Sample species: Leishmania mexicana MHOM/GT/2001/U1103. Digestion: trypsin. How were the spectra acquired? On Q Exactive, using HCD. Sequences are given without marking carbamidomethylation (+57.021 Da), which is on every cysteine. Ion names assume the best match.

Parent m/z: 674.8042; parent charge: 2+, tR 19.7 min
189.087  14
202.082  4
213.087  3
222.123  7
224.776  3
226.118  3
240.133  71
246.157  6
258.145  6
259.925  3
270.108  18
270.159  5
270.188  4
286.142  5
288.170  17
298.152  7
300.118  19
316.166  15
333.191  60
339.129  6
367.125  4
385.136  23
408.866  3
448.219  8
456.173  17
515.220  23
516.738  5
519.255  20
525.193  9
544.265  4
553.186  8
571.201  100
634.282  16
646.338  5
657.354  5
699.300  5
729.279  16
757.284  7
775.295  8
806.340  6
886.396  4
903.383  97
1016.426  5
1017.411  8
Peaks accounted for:
333.191 → y2
448.219 → y3
519.255 → y4
634.282 → y5
903.383 → y8
189.087 → b2
316.166 → y2-NH3
300.118 → b3-H2O
270.108 → internal PGD
385.136 → internal PGDD
456.173 → internal PGDDA
571.201 → internal PGDDAD
Assignment: STEKPGDDADWK
Probability correct: 99%
Other possibilities: none in contention
PTMs: none | Calculated mass: 1347.5943 Da | Precursor error: -0.3 ppm | Bond coverage: 6 of 11 | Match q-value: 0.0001 | Protein's organism: Leishmania mexicana | Stretches of unproven order: S1-T2, E3-K4, P5-D7, W11-K12